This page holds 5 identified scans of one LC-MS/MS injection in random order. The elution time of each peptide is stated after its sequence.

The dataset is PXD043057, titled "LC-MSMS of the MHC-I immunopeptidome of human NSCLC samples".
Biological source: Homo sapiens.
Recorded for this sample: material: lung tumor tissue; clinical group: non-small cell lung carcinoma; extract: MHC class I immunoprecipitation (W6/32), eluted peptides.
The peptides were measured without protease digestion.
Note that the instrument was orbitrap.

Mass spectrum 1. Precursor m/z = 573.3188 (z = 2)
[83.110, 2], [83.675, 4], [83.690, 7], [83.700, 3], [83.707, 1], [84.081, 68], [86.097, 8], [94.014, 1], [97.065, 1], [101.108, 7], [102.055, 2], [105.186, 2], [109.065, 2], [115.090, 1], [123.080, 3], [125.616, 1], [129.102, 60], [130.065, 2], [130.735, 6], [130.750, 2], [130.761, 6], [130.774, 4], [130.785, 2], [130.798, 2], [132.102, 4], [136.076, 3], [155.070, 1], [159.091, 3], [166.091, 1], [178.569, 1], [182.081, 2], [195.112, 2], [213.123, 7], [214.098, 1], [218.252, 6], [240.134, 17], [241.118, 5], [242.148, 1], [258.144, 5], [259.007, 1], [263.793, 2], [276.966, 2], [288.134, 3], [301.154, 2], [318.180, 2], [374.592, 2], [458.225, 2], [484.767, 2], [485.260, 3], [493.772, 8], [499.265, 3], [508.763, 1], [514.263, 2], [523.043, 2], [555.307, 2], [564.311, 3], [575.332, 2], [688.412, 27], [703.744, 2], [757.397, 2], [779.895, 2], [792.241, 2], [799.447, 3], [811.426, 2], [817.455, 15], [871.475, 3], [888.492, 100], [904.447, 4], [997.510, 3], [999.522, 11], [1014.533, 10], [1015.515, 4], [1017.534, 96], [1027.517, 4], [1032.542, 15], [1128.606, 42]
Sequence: KEAELRTWI - 99%
Annotated peaks: {"imm. K-NH3": 84.081, "imm. L/I": 86.097, "a1+": 101.108, "imm. E": 102.055, "y1+": 132.102, "imm. W": 159.091, "b2-H2O+": 240.134, "b2-NH3+": 241.118, "b2+": 258.144, "int(TW)": 288.134, "y2+": 318.180, "b4+": 458.225, "parent-H2O++": 564.311, "y4+": 575.332, "y5+": 688.412, "y6-H2O+": 799.447, "b7-NH3+": 811.426, "y6+": 817.455, "y7+": 888.492, "b8-NH3+": 997.510, "y8-H2O+": 999.522, "b8+": 1014.533, "y8+": 1017.534}
Elution time: 64.2 minutes

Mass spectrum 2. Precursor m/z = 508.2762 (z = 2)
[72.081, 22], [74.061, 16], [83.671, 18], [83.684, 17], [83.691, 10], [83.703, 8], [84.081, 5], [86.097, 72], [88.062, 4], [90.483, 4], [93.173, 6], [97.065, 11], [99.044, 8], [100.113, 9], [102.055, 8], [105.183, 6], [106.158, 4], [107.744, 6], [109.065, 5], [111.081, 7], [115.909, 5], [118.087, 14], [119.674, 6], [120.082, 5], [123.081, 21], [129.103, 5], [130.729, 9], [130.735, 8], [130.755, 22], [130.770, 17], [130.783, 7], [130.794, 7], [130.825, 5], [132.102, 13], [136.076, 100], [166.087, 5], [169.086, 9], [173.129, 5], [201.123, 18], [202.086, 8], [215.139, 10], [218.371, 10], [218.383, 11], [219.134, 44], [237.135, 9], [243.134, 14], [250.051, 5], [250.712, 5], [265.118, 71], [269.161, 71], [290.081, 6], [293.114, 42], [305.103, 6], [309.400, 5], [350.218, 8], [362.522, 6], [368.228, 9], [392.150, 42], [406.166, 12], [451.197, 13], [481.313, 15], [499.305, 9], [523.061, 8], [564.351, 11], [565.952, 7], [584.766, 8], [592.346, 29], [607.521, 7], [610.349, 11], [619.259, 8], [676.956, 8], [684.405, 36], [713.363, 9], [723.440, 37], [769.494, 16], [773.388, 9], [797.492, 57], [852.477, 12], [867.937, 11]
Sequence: YEIEIVHI - 99%
Annotated peaks: {"imm. V": 72.081, "imm. L/I": 86.097, "imm. E": 102.055, "y1+": 132.102, "imm. Y": 136.076, "int(EI-CO)": 215.139, "int(VH)": 237.135, "int(EI)": 243.134, "a2+": 265.118, "y2+": 269.161, "b2+": 293.114, "y3-H2O+": 350.218, "y3+": 368.228, "y4+": 481.313, "y5-H2O+": 592.346, "y5+": 610.349, "y6+": 723.440, "y7+": 852.477}
Elution time: 74.9 minutes

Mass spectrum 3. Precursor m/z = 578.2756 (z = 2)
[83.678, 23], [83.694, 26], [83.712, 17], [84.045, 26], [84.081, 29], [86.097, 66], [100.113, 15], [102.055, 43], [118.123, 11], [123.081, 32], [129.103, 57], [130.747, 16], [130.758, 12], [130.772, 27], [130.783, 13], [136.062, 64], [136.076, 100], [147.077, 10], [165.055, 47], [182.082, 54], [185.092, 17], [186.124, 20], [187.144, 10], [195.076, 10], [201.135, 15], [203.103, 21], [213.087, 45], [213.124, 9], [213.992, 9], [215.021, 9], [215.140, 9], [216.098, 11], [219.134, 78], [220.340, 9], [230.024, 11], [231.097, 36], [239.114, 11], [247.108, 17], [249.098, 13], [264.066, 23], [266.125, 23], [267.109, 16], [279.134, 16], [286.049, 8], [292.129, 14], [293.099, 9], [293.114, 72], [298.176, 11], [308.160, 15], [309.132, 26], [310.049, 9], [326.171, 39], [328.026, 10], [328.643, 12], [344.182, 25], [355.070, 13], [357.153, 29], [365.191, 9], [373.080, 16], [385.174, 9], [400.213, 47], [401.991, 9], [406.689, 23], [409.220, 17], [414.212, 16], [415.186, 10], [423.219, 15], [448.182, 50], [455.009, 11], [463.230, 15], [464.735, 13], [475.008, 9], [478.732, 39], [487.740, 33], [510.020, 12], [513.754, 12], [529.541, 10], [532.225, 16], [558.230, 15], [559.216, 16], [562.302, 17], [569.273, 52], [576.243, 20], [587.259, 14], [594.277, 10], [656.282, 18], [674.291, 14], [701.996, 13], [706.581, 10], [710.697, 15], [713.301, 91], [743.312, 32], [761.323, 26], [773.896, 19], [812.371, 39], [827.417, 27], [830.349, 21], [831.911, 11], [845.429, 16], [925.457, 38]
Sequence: ETIVHQHEY - 99%
Annotated peaks: {"imm. E-H2O": 84.045, "imm. L/I": 86.097, "a1+": 102.055, "imm. Y": 136.076, "y1+": 182.082, "int(TI-CO)": 187.144, "a2+": 203.103, "b2-H2O+": 213.087, "int(TI)": 215.140, "b2+": 231.097, "int(HE-CO)": 239.114, "int(HE-H2O)": 249.098, "int(HQ)": 266.125, "int(HE)": 267.109, "y2-H2O+": 293.114, "b3-H2O+": 326.171, "b3+": 344.182, "y5++": 357.153, "int(VHQ)": 365.191, "y6++": 406.689, "b7-H2O++": 414.212, "b7++": 423.219, "y3+": 448.182, "y7++": 463.230, "b8-H2O++": 478.732, "b8++": 487.740, "y8++": 513.754, "int(HQHE)": 532.225, "y4-H2O+": 558.230, "y4-NH3+": 559.216, "b5-H2O+": 562.302, "parent-H2O++": 569.273, "y4+": 576.243, "y5+": 713.301, "y6+": 812.371, "b7-H2O+": 827.417, "b7+": 845.429, "y7+": 925.457}
Elution time: 28.7 minutes

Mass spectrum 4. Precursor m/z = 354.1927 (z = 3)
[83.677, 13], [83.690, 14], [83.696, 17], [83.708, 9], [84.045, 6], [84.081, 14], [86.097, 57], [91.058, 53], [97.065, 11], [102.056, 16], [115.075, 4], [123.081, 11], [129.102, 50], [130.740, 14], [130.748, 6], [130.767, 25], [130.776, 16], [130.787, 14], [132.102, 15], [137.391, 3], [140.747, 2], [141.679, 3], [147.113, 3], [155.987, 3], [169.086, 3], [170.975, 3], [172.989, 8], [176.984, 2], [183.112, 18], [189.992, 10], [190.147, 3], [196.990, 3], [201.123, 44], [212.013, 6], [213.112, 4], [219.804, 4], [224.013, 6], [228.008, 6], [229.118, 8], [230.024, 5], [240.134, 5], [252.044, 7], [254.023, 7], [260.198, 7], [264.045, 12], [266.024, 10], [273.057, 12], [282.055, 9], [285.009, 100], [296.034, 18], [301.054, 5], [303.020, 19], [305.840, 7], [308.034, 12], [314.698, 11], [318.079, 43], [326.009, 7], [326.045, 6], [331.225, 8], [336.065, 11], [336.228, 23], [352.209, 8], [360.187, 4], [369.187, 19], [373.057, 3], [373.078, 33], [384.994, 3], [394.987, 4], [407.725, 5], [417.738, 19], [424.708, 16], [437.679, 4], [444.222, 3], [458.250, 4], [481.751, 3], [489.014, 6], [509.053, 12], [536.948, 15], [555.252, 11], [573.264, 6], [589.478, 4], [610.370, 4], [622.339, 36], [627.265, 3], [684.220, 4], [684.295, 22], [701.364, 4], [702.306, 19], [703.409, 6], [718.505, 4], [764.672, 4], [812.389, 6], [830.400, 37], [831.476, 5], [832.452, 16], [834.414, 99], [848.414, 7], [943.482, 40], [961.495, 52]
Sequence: VEESRAEKI - 95%
Annotated peaks: {"imm. E-H2O": 84.045, "imm. K-NH3": 84.081, "imm. L/I": 86.097, "imm. E": 102.056, "y1+": 132.102, "a2+": 201.123, "b2+": 229.118, "y2+": 260.198, "y6++": 352.209, "y7-H2O++": 407.725, "y6+": 703.409, "y7+": 832.452, "y8-H2O+": 943.482, "y8+": 961.495}
Elution time: 24.2 minutes

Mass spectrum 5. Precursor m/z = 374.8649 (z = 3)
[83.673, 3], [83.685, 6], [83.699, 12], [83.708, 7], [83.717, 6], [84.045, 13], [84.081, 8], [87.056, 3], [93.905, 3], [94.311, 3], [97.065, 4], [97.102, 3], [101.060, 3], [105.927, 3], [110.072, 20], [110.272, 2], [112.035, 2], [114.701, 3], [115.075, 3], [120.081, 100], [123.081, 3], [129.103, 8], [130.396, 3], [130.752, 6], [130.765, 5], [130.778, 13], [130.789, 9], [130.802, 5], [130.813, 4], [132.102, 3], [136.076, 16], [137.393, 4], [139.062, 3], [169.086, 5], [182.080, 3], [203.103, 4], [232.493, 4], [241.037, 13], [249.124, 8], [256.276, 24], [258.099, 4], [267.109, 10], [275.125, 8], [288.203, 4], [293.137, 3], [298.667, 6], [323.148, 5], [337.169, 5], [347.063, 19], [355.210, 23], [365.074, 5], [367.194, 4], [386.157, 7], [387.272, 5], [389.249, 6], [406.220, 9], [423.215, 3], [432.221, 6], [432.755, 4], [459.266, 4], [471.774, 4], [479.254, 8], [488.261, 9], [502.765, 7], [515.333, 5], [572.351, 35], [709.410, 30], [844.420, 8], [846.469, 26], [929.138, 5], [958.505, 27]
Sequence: FEHHGQVRL - 99%
Annotated peaks: {"imm. E-H2O": 84.045, "imm. H": 110.072, "imm. F": 120.081, "y1+": 132.102, "a2+": 249.124, "int(EH)": 267.109, "int(HH)": 275.125, "y2+": 288.203, "int(HGQ)": 323.148, "y6++": 355.210, "y3+": 387.272, "y8-H2O++": 479.254, "y8++": 488.261, "y4+": 515.333, "y5+": 572.351, "y6+": 709.410, "y7+": 846.469}
Elution time: 34.4 minutes